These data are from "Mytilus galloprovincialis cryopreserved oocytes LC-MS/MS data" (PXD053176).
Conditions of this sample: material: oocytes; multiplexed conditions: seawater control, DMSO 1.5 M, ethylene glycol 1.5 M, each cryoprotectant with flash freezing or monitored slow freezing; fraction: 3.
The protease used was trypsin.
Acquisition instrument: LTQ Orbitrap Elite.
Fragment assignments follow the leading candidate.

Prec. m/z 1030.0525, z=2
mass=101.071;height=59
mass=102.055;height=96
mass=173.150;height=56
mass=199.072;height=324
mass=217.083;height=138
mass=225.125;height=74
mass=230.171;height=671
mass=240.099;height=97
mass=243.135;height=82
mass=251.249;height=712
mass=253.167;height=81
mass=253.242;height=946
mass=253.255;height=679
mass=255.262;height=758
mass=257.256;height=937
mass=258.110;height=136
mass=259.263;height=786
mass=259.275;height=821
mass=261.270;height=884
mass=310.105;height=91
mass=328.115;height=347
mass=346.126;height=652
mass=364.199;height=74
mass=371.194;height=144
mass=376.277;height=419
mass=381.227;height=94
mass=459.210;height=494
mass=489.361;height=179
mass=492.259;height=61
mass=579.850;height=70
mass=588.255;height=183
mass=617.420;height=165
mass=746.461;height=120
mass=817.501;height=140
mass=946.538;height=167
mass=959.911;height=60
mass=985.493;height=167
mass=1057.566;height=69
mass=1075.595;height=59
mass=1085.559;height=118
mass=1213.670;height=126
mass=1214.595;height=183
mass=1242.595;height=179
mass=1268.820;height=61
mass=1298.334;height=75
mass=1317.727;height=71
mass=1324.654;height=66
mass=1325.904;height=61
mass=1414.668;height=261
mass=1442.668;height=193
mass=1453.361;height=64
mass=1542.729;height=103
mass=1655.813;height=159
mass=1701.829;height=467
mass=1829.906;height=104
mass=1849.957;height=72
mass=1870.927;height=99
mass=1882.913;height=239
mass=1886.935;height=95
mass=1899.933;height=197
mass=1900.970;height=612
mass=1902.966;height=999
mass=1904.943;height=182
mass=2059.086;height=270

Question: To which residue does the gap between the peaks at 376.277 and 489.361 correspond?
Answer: Gap of 113.084 observed, consistent with residue mass 113.084 for leucine or isoleucine (L/I).

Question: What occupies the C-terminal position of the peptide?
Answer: K, that is, lysine.

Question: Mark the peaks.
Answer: y1 = 376.28 | y2 = 489.36 | y3 = 617.42 | y4 = 746.46 | y5 = 817.50 | y6 = 946.54 | b2 = 217.08 | b3 = 346.13 | b4 = 459.21 | b5 = 588.26 | b8 = 985.49 | b10 = 1242.60 | b12 = 1442.67 | y7-17 = 1057.57 | y8-17 = 1213.67 | b2-18 = 199.07 | b3-18 = 328.12 | a1 = 102.06 | p = 2059.09 | internal LEQ = 371.19 | imm Q = 101.07 | intact tag = 230.17

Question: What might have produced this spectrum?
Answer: (ac)-SSELEQLRQEAEQLK(tmt), probability 90%